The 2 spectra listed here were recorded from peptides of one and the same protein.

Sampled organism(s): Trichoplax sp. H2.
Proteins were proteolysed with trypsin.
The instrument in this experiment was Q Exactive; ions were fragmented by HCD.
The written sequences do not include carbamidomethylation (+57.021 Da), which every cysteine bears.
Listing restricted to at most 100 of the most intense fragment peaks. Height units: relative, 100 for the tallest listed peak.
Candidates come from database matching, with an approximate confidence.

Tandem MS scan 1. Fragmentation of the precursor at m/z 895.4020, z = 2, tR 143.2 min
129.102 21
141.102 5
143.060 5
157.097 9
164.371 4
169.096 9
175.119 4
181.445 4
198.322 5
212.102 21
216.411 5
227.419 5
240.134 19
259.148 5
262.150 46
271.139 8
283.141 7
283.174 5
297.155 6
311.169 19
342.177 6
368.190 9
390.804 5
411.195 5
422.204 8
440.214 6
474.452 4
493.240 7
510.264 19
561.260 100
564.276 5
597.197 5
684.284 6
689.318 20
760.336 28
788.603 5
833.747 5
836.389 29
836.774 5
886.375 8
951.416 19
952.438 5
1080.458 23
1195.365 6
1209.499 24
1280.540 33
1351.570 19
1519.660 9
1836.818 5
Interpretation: GVNPAAAEEDFQPSDSR (0.99)
Interpreted peaks:
y1: 175.12
y2: 262.15
y5: 561.26
y6: 689.32
y7: 836.39
y8: 951.42
y9: 1080.46
y10: 1209.50
y11: 1280.54
y12: 1351.57
y14: 1519.66
y14²⁺: 760.34
b2: 157.10
b3: 271.14
b4: 368.19
b6: 510.26
b5-NH3: 422.20
b6-NH3: 493.24
b7-NH3: 564.28
a2: 129.10
internal PA-CO: 141.10
internal PA: 169.10
internal NP: 212.10
internal PAA: 240.13
internal NPA: 283.14
internal VNP: 311.17
internal PAAAE: 440.21

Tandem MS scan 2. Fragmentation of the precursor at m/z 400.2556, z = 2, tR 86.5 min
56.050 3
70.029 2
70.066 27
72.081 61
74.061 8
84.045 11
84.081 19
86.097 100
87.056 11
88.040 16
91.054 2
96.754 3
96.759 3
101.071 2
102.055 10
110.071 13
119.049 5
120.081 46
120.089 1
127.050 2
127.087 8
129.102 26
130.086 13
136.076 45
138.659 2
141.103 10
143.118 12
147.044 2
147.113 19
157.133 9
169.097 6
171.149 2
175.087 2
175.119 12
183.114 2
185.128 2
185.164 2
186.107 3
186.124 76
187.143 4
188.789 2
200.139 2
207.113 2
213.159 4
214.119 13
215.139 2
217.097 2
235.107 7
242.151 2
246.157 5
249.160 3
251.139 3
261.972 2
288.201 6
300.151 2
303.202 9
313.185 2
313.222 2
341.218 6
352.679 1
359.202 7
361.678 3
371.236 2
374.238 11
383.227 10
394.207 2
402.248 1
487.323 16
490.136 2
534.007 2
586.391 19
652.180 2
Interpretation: NVVLAGVK (0.98)
Interpreted peaks:
y1: 147.11
y3: 303.20
y4: 374.24
y5: 487.32
y6: 586.39
b2: 214.12
b3: 313.19
y1-H2O: 129.10
y1-NH3: 130.09
a1: 87.06
a2: 186.12
internal LA-CO: 157.13
internal LA: 185.13
internal VL-CO: 185.16
internal VL: 213.16
internal LAG: 242.15
internal VLAG: 341.22
V immonium: 72.08
K-NH3 immonium: 84.08
L/I immonium: 86.10

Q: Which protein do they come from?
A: E1 ubiquitin-activating enzyme (TRIADDRAFT_25768, B3RWM5, Trichoplax adhaerens).

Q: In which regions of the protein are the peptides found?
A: NVVLAGVK (49-56), GVNPAAAEEDFQPSDSR (391-407).

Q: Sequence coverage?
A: 25 of its 1016 residues (2%).